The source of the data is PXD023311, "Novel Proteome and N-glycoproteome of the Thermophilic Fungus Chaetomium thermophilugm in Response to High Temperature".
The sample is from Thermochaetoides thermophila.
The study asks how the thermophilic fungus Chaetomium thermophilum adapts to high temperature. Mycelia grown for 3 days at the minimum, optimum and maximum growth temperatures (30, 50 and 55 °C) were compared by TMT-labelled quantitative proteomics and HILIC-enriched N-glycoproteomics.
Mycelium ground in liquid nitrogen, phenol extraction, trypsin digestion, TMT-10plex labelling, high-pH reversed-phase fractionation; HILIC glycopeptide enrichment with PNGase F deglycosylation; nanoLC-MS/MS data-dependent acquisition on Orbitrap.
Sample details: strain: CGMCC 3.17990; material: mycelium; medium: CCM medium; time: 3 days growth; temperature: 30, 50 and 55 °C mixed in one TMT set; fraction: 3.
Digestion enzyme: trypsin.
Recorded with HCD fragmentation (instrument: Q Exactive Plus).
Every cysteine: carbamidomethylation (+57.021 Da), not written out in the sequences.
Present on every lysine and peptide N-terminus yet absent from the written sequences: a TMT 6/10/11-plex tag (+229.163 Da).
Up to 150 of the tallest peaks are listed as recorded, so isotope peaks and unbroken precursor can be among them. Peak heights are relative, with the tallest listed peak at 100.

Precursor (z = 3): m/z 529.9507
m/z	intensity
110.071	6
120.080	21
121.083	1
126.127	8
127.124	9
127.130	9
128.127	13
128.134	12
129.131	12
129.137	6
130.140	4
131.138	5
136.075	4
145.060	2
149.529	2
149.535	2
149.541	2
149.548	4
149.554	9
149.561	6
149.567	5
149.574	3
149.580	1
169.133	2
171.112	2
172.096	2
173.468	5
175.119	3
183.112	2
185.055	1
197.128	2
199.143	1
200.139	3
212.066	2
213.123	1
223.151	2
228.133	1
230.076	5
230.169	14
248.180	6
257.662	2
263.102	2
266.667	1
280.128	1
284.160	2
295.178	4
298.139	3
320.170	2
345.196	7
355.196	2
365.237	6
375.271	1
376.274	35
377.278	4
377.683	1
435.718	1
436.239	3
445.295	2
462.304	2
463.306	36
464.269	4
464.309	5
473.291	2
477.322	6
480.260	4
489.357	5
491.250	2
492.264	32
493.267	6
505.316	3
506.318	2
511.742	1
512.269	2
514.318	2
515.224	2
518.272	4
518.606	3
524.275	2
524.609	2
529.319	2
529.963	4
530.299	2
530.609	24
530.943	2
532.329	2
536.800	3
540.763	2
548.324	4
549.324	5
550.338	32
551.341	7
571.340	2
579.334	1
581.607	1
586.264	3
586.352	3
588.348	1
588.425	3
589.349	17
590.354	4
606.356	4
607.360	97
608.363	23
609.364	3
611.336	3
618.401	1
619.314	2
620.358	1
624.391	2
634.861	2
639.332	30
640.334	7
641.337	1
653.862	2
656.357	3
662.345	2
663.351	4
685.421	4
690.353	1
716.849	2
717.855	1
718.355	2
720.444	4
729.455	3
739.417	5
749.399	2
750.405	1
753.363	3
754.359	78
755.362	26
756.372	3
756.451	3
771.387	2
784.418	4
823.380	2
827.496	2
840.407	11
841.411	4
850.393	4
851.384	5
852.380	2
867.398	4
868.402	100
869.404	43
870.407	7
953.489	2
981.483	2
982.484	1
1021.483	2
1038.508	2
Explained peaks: [(376.274, "y1+ +K"), (463.306, "y2+ +S"), (550.338, "y3+ +S"), (607.360, "y4+ +G"), (720.444, "y5+ +L"), (345.196, "b1+ +D"), (492.264, "b2+ +F"), (639.332, "b3+ +F"), (754.359, "b4+ +D"), (868.402, "b5+ +N"), (981.483, "b6+ +L"), (1038.508, "b7+ +G"), (445.295, "y2-H2O+"), (223.151, "y2-H2O++"), (532.329, "y3-H2O+"), (266.667, "y3-H2O++"), (589.349, "y4-H2O+"), (295.178, "y4-H2O++"), (850.393, "b5-H2O+"), (1021.483, "b7-NH3+"), (464.269, "a2+"), (611.336, "a3+"), (840.407, "a5+"), (953.489, "a6+"), (524.275, "parent-NH3+++"), (145.060, "internal-GS"), (171.112, "internal-LG"), (200.139, "internal-NL-CO"), (228.133, "internal-NL"), (230.076, "internal-DN"), (263.102, "internal-FD"), (120.080, "immonium F"), (230.169, "cleaved tag"), (126.127, "reporter"), (127.124, "reporter"), (127.130, "reporter"), (128.127, "reporter"), (128.134, "reporter"), (129.131, "reporter"), (129.137, "reporter"), (130.140, "reporter"), (131.138, "reporter"), (121.083, "immonium F isotope"), (377.278, "y1+ isotope"), (464.309, "y2+ isotope"), (493.267, "b2+ isotope"), (524.609, "parent-NH3+++ isotope"), (551.341, "y3+ isotope"), (590.354, "y4-H2O+ isotope"), (608.363, "y4+ isotope"), (609.364, "y4+ 2nd isotope"), (640.334, "b3+ isotope"), (641.337, "b3+ 2nd isotope"), (755.362, "b4+ isotope"), (756.372, "b4+ 2nd isotope"), (841.411, "a5+ isotope"), (869.404, "b5+ isotope"), (870.407, "b5+ 2nd isotope"), (982.484, "b6+ isotope")]
Best hit: DFFDNLGSSK - very strong
Formula: C66[13C]8H112N14[15N]2O22; Bond coverage: 9 of 9; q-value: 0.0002; Taxon: Chaetomium thermophilum; Measured neutral mass: 1586.830 Da; Order not shown by the fragments: none